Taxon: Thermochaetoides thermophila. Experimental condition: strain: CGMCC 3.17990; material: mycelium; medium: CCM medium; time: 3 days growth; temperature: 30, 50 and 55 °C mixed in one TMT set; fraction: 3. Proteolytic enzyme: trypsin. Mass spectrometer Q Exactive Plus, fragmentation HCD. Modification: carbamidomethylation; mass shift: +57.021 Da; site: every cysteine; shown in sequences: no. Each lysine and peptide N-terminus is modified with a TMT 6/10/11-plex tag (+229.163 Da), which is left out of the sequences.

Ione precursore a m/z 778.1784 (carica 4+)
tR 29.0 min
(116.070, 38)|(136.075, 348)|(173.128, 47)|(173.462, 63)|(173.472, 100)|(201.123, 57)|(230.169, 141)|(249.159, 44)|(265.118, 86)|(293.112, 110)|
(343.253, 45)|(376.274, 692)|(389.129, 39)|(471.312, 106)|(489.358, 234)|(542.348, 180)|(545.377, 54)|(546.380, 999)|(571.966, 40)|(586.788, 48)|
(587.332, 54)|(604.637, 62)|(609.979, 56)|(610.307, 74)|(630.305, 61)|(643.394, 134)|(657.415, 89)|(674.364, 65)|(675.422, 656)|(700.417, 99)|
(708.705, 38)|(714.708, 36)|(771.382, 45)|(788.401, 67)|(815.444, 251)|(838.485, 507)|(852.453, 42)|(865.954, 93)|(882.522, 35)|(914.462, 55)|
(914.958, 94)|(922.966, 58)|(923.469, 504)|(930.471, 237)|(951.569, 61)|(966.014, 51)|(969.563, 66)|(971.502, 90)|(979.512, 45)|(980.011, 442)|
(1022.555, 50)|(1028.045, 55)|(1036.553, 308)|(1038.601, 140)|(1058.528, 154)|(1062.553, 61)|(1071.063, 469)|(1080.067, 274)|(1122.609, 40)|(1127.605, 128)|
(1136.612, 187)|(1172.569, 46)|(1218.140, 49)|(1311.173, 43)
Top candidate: LQATGDDQNSNKDLISLYEGIK
Reliability: 0.99
Modifications: only the fixed ones | Monoisotopic mass: 3108.6911 Da | Backbone bonds with an ion: 19 of 21 | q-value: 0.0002 | From protein: GrpE protein homolog (CTHT_0016060, G0S257) | Taxon: Chaetomium thermophilum | Neutral mass: 3108.684 Da | Stretches of unproven order: S10-K12
Annotated peaks: immonium Y (136.08); IS-CO internal (173.13); IS internal (201.12); intact tag (230.17); YE-CO internal (265.12); YE internal (293.11); b1 (343.25); y1 (376.27); TGDD internal (389.13); b2 (471.31); y2 (489.36); b3 (542.35); y3 (546.38); NKD internal (587.33); b4 (643.39); y4-H2O (657.42); SNKD internal (674.36); y4 (675.42); b5 (700.42); b6 (815.44); y5 (838.49); b12(2+) (865.95); b13-H2O(2+) (914.46); b13-NH3(2+) (914.96); b13(2+) (923.47); b7 (930.47); y6 (951.57); y13(2+) (969.56); b14-NH3(2+) (971.50); b14(2+) (980.01); b15-NH3(2+) (1028.05); b15(2+) (1036.55); y7 (1038.60); b8 (1058.53); b16-H2O(2+) (1071.06); b16(2+) (1080.07); b17-H2O(2+) (1127.61); b17(2+) (1136.61); b9 (1172.57); b18(2+) (1218.14); b20(2+) (1311.17)